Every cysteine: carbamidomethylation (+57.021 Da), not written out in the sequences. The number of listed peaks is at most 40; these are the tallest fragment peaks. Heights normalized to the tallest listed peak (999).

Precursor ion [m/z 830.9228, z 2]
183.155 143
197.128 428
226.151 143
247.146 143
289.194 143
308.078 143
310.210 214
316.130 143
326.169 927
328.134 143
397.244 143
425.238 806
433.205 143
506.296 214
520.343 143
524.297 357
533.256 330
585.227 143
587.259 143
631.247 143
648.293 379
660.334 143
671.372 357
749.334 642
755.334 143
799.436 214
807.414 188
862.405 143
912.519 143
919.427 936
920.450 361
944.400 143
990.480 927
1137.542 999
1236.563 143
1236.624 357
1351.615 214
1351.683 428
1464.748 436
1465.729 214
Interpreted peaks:
533.26	y5
648.29	y6
749.33	y7
862.41	y8
919.43	y9
990.48	y10
1137.54	y11
1236.62	y12
1351.62	y13
1464.75	y14
197.13	b2
310.21	b3
425.24	b4
524.30	b5
671.37	b6
799.44	b8
912.52	b9
631.25	y6-17
506.30	b5-18
397.24	a4
247.15	internal-VF
326.17	internal-PID
433.21	internal-DVFA
Best match: VPIDVFAGITDEDAAK
Assignment confidence: 99%
PTMs: none
Calculated monoisotopic mass: 1659.8356 Da
Precursor error: -2.7 ppm
Explained intensity: 76%
Neutral mass: 1659.831 Da
Stretches of unproven order: V1-P2, E12-K16

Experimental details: The sample material stems from Arabidopsis thaliana. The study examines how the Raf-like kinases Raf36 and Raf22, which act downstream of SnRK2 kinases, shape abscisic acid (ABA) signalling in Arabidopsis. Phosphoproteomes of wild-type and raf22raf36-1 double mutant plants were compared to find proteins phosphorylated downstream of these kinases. The protease here was trypsin. Data acquired on TripleTOF 5600.